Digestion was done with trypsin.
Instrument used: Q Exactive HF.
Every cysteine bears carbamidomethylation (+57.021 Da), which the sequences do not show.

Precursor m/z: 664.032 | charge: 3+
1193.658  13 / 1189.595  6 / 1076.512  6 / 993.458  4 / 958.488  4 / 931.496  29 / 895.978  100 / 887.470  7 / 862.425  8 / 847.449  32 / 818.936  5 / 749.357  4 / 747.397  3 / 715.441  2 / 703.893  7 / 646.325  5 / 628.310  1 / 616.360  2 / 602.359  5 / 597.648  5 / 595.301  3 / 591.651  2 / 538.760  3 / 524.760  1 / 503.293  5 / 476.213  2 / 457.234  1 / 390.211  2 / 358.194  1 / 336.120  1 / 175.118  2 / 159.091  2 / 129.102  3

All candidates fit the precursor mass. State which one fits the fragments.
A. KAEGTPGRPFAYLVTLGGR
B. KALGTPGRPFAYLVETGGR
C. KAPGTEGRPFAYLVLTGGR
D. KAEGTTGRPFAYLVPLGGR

KAPGTEGRPFAYLVLTGGR, candidate C. For the b and y ions, the match counts are 8 for A, 4 for B, 11 for C and 3 for D.

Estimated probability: 0.99
Labelled peaks: 175.118 y1+, 390.211 y4+, 503.293 y5+, 602.359 y6+, 703.893 y13++, 715.441 y7+, 818.936 y15++, 847.449 y16++, 887.470 y17-NH3++, 895.978 y17++, 931.496 y18++, 1193.658 y11+